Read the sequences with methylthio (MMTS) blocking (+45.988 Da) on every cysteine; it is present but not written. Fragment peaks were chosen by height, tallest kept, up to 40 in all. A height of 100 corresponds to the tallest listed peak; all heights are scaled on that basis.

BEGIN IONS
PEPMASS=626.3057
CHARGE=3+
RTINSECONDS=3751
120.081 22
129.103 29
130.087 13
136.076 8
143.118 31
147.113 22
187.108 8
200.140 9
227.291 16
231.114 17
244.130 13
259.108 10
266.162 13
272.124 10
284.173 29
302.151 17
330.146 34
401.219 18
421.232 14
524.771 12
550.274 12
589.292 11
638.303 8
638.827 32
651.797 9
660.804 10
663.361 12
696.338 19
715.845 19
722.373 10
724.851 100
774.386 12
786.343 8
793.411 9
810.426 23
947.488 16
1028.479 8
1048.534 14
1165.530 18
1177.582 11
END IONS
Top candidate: EFAVGN[-17.0265]VETHFIEHHK (prob. 75%)
Measured neutral mass: 1875.895 Da
Assigned peaks: y_1 at 147.113; y_2 at 284.173; y_3 at 421.232; y_4 at 550.274; y_5 at 663.361; y_6 at 810.426; y_7 at 947.488; y_8 at 1048.534; y_8²⁺ at 524.771; y_9 at 1177.582; y_9²⁺ at 589.292; y_10²⁺ at 638.827; y_12²⁺ at 715.845; y_1-H2O at 129.103; y_1-NH3 at 130.087; y_2-H2O at 266.162; b_2-H2O at 259.108; b_3-H2O at 330.146; immonium F at 120.081

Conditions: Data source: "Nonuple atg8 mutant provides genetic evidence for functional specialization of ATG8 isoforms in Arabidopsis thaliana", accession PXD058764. The sample derives from Arabidopsis thaliana. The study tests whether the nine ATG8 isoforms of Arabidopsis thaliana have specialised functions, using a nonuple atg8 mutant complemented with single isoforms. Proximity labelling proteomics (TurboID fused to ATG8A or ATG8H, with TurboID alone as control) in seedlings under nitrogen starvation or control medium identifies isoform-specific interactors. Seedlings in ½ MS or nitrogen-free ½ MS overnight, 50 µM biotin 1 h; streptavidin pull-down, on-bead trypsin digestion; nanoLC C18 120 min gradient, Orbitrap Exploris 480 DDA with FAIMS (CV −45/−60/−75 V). Sample conditions: strain: Col-0; material: seedlings, 7-day-old; extract: streptavidin pull-down of biotinylated proteins, on-bead trypsin digest. Cleaved with trypsin. Mass spectrometer Orbitrap Exploris 480, fragmentation HCD.